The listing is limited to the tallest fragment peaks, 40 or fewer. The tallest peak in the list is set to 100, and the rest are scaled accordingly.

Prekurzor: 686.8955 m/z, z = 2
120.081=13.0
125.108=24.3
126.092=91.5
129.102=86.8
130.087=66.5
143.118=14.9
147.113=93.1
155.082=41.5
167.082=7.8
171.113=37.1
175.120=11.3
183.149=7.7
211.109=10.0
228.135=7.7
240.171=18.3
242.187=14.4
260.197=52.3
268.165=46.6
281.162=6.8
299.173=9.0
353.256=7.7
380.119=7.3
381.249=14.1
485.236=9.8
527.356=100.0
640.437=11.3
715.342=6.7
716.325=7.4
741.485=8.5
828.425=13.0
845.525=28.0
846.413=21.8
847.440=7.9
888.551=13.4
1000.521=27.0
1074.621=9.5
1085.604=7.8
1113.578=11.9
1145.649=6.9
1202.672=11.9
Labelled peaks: 147.113 -> y1 | 260.197 -> y2 | 527.356 -> y5 | 640.437 -> y6 | 741.485 -> y7 | 888.551 -> y8 | 1074.621 -> y10 | 1145.649 -> y11 | 1202.672 -> y12 | 171.113 -> b1 | 228.135 -> b2 | 299.173 -> b3 | 485.236 -> b5 | 1000.521 -> b10 | 1113.578 -> b11 | 129.102 -> y1-H2O | 130.087 -> y1-NH3 | 242.187 -> y2-H2O | 211.109 -> b2-NH3 | 281.162 -> b3-H2O | 715.342 -> b7-H2O | 716.325 -> b7-NH3 | 828.425 -> b8-H2O | 143.118 -> a1 | 1085.604 -> a11 | 155.082 -> int PG | 268.165 -> int LPG | 381.249 -> int LPGL | 120.081 -> imm(F)
First choice: (+42.01)-KGAGEFTLPGLLK
Confidence: 90%
Other candidates: n/a
Matched intensity: 76%
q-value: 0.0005
Species: Cupriavidus necator
Precursor neutral mass: 1371.776 Da
Stretches of unproven order: G4-E5, P9-G10

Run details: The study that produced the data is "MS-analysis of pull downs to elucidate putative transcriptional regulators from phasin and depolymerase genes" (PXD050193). The material is from Cupriavidus necator H16. Conditions of this sample: strain: Re2058/pCB113 (derived from H16); material: promoter pull-down eluate from crude protein extract; medium: mineral salts medium with canola oil and urea; treatment: promoter DNA pull-down. Proteolysis was carried out with trypsin. Instrument = Q Exactive HF. Multiply charged fragments may be listed at their singly charged m/z, since the data were charge-deconvoluted.